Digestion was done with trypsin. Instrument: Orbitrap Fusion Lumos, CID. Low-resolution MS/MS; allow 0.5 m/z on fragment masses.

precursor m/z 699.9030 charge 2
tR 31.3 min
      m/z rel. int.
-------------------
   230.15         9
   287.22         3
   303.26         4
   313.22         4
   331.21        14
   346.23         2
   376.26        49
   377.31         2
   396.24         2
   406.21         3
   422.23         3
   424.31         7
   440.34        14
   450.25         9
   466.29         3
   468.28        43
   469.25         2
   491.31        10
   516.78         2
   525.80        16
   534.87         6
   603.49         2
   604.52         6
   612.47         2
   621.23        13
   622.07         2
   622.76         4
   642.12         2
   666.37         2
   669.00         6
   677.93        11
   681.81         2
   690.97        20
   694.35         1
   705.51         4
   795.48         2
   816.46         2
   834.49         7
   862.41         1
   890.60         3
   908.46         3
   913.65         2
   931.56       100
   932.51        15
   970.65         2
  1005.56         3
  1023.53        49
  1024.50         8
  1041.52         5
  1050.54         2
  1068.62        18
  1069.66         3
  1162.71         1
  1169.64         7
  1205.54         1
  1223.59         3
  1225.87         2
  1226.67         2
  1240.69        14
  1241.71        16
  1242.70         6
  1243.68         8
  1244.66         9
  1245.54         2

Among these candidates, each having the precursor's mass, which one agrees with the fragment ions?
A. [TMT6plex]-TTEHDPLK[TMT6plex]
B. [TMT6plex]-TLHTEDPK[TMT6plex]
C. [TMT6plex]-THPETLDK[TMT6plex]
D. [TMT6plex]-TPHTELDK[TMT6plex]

Candidate C: [TMT6plex]-THPETLDK[TMT6plex]. Matched b and y ion counts: 5 for A, 6 for B, 15 for C and 11 for D.

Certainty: 0.99
Identified fragments:
303.26 a1
331.21 b1
376.26 y1
377.31 y1 isotope
440.34 a2
450.25 b2-H2O
466.29 y6++
468.28 b2
469.25 b2 isotope
491.31 y2
525.80 y7-H2O++
534.87 y7++
604.52 y3
690.97 prec-H2O++
694.35 b4
705.51 y4
795.48 b5
816.46 y5-H2O
834.49 y5
890.60 b6-H2O
908.46 b6
913.65 y6-H2O
931.56 y6
932.51 y6 isotope
1005.56 b7-H2O
1023.53 b7
1024.50 b7 isotope
1050.54 y7-H2O
1068.62 y7
1069.66 y7 isotope